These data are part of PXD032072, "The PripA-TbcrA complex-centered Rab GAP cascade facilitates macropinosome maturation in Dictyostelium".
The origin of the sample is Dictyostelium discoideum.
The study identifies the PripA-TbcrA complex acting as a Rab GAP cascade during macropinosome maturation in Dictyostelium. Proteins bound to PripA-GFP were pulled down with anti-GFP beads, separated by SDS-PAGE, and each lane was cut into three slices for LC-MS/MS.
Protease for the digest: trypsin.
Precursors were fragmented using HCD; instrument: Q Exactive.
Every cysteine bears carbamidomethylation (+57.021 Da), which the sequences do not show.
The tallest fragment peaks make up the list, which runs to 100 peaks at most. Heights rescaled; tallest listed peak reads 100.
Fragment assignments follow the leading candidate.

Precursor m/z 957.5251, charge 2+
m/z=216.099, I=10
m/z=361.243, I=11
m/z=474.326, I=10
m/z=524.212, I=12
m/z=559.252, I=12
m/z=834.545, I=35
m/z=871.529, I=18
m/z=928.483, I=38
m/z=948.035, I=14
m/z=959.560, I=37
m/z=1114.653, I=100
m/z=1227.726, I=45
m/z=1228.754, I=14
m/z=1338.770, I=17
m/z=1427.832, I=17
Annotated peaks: 361.243 = y3, 474.326 = y4, 871.529 = y8, 1114.653 = y11, 1227.726 = y12, 216.099 = b2, 559.252 = b6, 1338.770 = y13-NH3
Peptide matches:
* TNGNTAQIGVSPSNVILTK (prob. 0.90)
Modified residues: none; Calculated monoisotopic mass: 1913.0218 Da; Intensity explained: 57%; Cleavages seen: 7 of 18; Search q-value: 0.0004; Source protein: Large ribosomal subunit protein uL24 (rpl26, Q54QM8); Species: Dictyostelium discoideum; Observed mass: 1913.036 Da